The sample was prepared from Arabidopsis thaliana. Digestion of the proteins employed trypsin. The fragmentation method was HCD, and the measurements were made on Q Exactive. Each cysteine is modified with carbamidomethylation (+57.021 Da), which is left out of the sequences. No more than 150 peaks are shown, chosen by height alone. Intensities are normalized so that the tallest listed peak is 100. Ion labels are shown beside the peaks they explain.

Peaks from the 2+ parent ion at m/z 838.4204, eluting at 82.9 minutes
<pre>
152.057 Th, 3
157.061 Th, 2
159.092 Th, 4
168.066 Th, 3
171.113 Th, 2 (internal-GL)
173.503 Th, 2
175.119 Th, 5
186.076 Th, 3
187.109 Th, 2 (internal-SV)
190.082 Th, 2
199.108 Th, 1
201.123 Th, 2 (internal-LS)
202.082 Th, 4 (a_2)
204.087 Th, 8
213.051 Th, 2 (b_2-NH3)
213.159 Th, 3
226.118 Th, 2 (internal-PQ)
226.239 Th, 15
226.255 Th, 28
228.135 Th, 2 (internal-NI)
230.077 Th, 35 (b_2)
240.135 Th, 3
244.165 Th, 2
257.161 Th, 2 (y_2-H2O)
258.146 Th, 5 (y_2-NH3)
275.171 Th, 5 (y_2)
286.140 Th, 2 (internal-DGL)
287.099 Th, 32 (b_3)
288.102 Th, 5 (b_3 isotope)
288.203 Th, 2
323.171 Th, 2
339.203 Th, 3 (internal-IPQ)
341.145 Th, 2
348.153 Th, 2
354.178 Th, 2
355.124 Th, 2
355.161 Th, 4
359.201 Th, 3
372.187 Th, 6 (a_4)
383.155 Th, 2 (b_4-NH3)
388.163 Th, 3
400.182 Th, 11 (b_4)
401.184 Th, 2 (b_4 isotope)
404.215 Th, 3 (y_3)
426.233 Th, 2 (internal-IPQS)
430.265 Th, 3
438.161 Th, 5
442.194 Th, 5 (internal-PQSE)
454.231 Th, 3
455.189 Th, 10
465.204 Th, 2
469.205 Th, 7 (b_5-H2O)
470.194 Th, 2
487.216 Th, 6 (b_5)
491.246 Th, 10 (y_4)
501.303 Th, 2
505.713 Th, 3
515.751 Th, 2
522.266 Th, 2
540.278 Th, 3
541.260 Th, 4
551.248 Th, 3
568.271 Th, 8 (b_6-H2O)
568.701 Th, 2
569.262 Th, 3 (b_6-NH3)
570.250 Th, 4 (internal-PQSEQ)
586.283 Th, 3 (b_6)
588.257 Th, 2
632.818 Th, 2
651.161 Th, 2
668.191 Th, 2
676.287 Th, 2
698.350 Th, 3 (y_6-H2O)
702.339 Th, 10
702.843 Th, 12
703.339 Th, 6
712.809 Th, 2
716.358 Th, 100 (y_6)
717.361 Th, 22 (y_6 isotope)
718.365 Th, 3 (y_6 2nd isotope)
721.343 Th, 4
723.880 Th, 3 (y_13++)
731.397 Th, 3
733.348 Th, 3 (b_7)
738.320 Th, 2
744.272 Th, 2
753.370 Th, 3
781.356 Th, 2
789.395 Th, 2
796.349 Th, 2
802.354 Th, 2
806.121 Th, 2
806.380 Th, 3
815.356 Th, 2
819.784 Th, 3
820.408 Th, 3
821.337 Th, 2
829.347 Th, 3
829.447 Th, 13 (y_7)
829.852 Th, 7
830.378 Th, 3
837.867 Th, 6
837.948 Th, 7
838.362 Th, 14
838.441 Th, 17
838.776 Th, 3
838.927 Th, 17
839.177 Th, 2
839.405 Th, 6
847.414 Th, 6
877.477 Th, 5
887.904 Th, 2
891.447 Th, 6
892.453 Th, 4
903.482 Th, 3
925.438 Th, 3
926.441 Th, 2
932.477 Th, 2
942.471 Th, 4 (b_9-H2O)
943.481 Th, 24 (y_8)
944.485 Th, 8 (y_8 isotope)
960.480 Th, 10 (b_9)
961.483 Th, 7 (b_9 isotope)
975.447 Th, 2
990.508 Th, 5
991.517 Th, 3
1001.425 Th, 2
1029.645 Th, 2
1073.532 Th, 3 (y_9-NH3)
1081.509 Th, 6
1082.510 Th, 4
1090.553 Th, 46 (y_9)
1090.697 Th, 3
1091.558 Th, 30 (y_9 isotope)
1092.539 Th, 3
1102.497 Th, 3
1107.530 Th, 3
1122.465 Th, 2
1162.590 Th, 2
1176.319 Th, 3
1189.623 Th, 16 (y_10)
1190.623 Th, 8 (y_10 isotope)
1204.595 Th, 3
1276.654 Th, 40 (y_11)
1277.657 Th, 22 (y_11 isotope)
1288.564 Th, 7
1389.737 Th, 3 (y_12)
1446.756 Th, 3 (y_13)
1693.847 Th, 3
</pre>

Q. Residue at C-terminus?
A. Lysine, K.

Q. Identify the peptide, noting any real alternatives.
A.
- NDGLSVFNIPQSEQK - very high

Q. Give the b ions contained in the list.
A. b2, b3, b4, b5, b6, b7 and b9.

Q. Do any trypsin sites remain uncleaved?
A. Missed sites: 0.

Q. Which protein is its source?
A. Pre-mRNA-processing factor 17 (Q9XIJ3), residues 140 to 154; it is shared, with other genes numbering 5.